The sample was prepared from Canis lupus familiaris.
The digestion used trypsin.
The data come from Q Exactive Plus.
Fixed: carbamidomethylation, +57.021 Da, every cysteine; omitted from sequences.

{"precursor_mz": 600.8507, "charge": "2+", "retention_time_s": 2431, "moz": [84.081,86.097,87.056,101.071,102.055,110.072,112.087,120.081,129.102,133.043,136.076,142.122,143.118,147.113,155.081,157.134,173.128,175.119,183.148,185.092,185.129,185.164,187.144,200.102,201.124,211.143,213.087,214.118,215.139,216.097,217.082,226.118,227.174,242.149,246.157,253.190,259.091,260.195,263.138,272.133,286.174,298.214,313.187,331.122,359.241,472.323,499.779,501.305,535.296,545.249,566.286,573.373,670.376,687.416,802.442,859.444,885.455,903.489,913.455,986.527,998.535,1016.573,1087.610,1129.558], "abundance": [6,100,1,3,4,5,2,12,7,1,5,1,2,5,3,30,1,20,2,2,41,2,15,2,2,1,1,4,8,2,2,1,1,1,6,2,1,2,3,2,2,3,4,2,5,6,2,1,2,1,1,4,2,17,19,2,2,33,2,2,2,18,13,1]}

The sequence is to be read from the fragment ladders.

The precursor at m/z 600.8507 with charge 2+ has a neutral mass of 1199.687 Da.

The y series goes from the C-terminus, and its starting value is water plus a proton (19.018):
y1 175.119: +156.101 = R
y2 246.157: +71.038 = A
y3 359.241: +113.084 = L/I
y4 472.323: +113.082 = L/I
y5 573.373: +101.050 = T
y6 687.416: +114.043 = N
y7 802.442: +115.026 = D
y8 903.489: +101.047 = T
y9 1016.573: +113.084 = L/I
y10 1087.610: +71.037 = A
Interval from the last y ion to the full peptide (MH+): 113.08 = L/I

b fragments, read from the N-terminus, starting with one proton (1.007):
b2 185.129: +184.122 = a gap that fits A + L/I (order open)
b3 298.214: +113.085 = L/I

IALTDNTLIAR is the matched peptide, and its calculated mass is 1199.687 Da. The masses do not tell L from I, so that choice is not read from the ladders.

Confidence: firm, 99%
Fragment annotation: 86.10 is immonium L/I, 185.13 is b2, 903.49 is y8, 157.13 is a2, 175.12 is y1, 802.44 is y7, 1016.57 is y9, 687.42 is y6, 187.14 is internal LT-CO, 1087.61 is y10, 215.14 is internal LT, 246.16 is y2, 472.32 is y4, 359.24 is y3, 573.37 is y5, 298.21 is b3, 217.08 is internal TD, 112.09 is immonium R-NH3, 286.17 is internal ALT, 216.10 is internal NT, 227.17 is internal LI, 87.06 is immonium N